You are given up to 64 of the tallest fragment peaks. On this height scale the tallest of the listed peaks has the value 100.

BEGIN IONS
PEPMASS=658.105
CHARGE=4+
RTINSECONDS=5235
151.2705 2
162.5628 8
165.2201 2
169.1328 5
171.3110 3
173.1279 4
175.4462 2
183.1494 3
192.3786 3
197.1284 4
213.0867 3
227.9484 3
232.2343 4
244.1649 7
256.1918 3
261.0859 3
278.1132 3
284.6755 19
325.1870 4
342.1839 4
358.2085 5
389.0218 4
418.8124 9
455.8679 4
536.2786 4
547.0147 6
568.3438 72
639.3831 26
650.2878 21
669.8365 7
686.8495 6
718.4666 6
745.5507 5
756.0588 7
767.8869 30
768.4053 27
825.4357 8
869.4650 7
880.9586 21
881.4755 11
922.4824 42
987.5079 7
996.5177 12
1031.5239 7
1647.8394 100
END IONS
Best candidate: YNELRVAPEEHPVLLTEAPLNPK
How sure: probable, 90%
Close rivals: none close
Chemical formula: C119H189N31O36
Matched intensity: 68%
Bond coverage: 9 of 22
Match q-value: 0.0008
Neutral mass: 2628.391 Da
Peaks accounted for: int(PV-CO) 169.1328; int(PV) 197.1284; y2 244.1649; b2-NH3 261.0859; b2 278.1132; y5(2+) 284.6755; int(PLN) 325.1870; y3 358.2085; y5 568.3438; y6 639.3831; b11(2+) 669.8365; b13(2+) 767.8869; y8 869.4650; b15(2+) 880.9586; b16-H2O(2+) 922.4824; b17-NH3(2+) 987.5079; b18(2+) 1031.5239; b14 1647.8394

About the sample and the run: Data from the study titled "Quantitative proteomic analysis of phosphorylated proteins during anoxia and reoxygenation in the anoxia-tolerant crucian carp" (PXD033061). The biological source of the sample is Carassius carassius. Conditions of this sample: material: brain; extract: phosphopeptides (TiO2 enrichment). Proteolysis was carried out with trypsin. Spectra were acquired on Q Exactive.